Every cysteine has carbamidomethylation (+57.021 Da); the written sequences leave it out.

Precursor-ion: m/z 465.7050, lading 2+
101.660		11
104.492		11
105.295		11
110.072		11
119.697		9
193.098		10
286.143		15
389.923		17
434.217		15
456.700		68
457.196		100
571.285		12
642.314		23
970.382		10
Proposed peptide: QCAHVCR (98%)
Cleavages seen: 3 of 6
Measured neutral mass: 929.395 Da
Order not fixed by the main ion series: Q1-C2, V5-R7
Fragment annotation:
H immonium	110.072
y4++	286.143
y3	434.217
precursor-H2O++	456.700
precursor-NH3++	457.196
y4	571.285
y5	642.314

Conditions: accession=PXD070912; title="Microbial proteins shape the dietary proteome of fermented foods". Digestion: trypsin. The instrument in this experiment was Orbitrap Exploris 480; ions were fragmented by HCD.